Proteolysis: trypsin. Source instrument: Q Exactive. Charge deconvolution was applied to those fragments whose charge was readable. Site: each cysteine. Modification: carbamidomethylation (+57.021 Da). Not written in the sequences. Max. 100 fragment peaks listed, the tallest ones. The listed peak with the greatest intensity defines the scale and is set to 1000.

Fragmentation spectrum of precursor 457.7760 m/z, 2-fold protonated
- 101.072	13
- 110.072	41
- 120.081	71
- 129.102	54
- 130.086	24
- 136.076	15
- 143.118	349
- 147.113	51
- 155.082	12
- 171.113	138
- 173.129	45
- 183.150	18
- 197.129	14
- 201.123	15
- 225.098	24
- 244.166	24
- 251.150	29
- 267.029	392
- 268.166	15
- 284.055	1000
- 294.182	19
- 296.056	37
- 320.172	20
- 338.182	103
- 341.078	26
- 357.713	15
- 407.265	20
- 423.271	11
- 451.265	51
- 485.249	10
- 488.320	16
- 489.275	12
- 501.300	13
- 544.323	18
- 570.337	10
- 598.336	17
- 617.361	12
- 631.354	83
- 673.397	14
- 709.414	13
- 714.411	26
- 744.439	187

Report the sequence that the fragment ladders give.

The 2+ precursor ion, m/z 457.7760, has neutral mass 913.537 Da.

Stepping through the y ions from the C-terminus, beginning from water plus a proton (19.018):
y1 147.113: +128.095 = K
y2 294.182: +147.069 = F
y3 407.265: +113.083 = L/I
y4 544.323: +137.058 = H
y5 631.354: +87.031 = S
y6 744.439: +113.085 = L/I
Mass difference, last y ion to MH+: 170.11 = a gap that may be A + V, or G + L/I (this step gives no order)

Partial sequence: [170.11]LSHLFK. Each L may be isoleucine.

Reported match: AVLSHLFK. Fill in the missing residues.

170.11 = AV (calculated 170.106)
Total: 913.539 Da calculated, 913.537 Da from the precursor.

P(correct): 0.99
Fragment ions: 110.072 = immonium H; 120.081 = immonium F; 129.102 = y1-H2O; 130.086 = y1-NH3; 143.118 = a2; 147.113 = y1; 171.113 = b2; 294.182 = y2; 320.172 = internal-LSH-H2O; 338.182 = internal-LSH; 407.265 = y3; 451.265 = internal-LSHL; 485.249 = internal-SHLF; 544.323 = y4; 631.354 = y5; 744.439 = y6